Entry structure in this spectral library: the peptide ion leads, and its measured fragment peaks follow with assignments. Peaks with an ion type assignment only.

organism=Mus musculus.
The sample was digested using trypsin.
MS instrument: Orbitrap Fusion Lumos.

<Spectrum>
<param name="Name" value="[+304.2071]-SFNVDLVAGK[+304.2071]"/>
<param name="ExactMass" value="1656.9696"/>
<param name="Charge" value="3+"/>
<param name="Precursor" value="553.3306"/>
<data>
  <peak m_z="120.080" abundance="19" assignment="Imm-F"/>
  <peak m_z="201.123" abundance="13" assignment="int(DL-CO)"/>
  <peak m_z="215.102" abundance="6" assignment="int(VD)"/>
  <peak m_z="229.118" abundance="5" assignment="int(DL)"/>
  <peak m_z="305.214" abundance="17" assignment="whole tag"/>
  <peak m_z="392.246" abundance="17" assignment="b1"/>
  <peak m_z="451.319" abundance="62" assignment="y1"/>
  <peak m_z="508.341" abundance="51" assignment="y2"/>
  <peak m_z="539.314" abundance="16" assignment="b2"/>
  <peak m_z="579.378" abundance="51" assignment="y3"/>
  <peak m_z="653.357" abundance="62" assignment="b3"/>
  <peak m_z="678.446" abundance="8" assignment="y4"/>
  <peak m_z="752.425" abundance="13" assignment="b4"/>
  <peak m_z="850.426" abundance="6" assignment="b5-NH3"/>
  <peak m_z="867.451" abundance="100" assignment="b5"/>
  <peak m_z="980.535" abundance="19" assignment="b6"/>
</data>
</Spectrum>
Reliability: secure, 99%

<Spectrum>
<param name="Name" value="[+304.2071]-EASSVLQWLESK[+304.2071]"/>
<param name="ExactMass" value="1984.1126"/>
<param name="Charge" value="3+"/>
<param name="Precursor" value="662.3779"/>
<data>
  <peak m_z="159.091" abundance="62" assignment="Imm-W"/>
  <peak m_z="215.139" abundance="3" assignment="int(LE-CO)"/>
  <peak m_z="242.149" abundance="12" assignment="int(LQ)"/>
  <peak m_z="243.133" abundance="3" assignment="int(LE)"/>
  <peak m_z="272.175" abundance="10" assignment="int(WL-CO)"/>
  <peak m_z="287.150" abundance="4" assignment="int(QW-CO)"/>
  <peak m_z="300.170" abundance="4" assignment="int(WL)"/>
  <peak m_z="305.214" abundance="12" assignment="whole tag"/>
  <peak m_z="315.145" abundance="3" assignment="int(QW)"/>
  <peak m_z="428.229" abundance="3" assignment="int(LQW)"/>
  <peak m_z="434.256" abundance="14" assignment="b1"/>
  <peak m_z="451.319" abundance="56" assignment="y1"/>
  <peak m_z="505.293" abundance="10" assignment="b2"/>
  <peak m_z="538.351" abundance="54" assignment="y2"/>
  <peak m_z="574.314" abundance="4" assignment="b3-H2O"/>
  <peak m_z="592.325" abundance="12" assignment="b3"/>
  <peak m_z="649.384" abundance="14" assignment="y3-H2O"/>
  <peak m_z="651.362" abundance="4" assignment="a4"/>
  <peak m_z="667.393" abundance="68" assignment="y3"/>
  <peak m_z="679.357" abundance="61" assignment="b4"/>
  <peak m_z="750.430" abundance="14" assignment="a5"/>
  <peak m_z="760.415" abundance="39" assignment="b5-H2O"/>
  <peak m_z="762.467" abundance="3" assignment="y4-H2O"/>
  <peak m_z="778.425" abundance="100" assignment="b5"/>
  <peak m_z="780.477" abundance="32" assignment="y4"/>
  <peak m_z="863.514" abundance="3" assignment="a6"/>
  <peak m_z="873.499" abundance="2" assignment="b6-H2O"/>
  <peak m_z="891.509" abundance="56" assignment="b6"/>
  <peak m_z="966.556" abundance="13" assignment="y5"/>
  <peak m_z="991.571" abundance="7" assignment="a7"/>
  <peak m_z="1019.566" abundance="63" assignment="b7"/>
  <peak m_z="1076.599" abundance="3" assignment="y6-H2O"/>
  <peak m_z="1077.591" abundance="4" assignment="y6-NH3"/>
  <peak m_z="1094.612" abundance="5" assignment="y6"/>
  <peak m_z="1205.647" abundance="10" assignment="b8"/>
</data>
</Spectrum>
Reliability: secure, 99%